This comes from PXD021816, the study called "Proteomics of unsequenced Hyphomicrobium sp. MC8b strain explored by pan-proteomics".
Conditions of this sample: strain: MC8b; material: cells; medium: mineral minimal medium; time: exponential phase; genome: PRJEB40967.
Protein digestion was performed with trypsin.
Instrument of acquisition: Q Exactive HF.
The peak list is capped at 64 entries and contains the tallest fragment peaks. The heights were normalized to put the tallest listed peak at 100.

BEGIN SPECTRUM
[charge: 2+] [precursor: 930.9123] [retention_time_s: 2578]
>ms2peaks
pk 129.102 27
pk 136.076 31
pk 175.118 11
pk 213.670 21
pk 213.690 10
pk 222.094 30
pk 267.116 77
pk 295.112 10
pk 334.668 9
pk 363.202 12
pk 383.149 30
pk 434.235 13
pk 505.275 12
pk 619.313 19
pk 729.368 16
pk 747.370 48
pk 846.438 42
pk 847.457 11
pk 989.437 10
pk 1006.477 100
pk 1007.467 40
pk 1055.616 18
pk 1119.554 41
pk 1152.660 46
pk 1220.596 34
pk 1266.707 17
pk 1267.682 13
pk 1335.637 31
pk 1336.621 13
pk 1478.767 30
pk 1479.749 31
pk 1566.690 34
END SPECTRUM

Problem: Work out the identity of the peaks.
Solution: imm. Y 136.08 | y1+ 175.12 | a2+ 267.12 | b2+ 295.11 | y3+ 363.20 | y4+ 434.24 | y5+ 505.28 | y6+ 619.31 | y7-H2O+ 729.37 | y7+ 747.37 | y8+ 846.44 | y9-NH3+ 989.44 | y9+ 1006.48 | y10+ 1119.55 | y11+ 1220.60 | y12+ 1335.64 | y15+ 1566.69

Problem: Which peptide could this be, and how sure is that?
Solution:
#1 MYSGSDTLC(cam)VQNAATSR | 99%

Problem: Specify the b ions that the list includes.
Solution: b2.

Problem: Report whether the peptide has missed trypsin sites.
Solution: Missed sites: 0.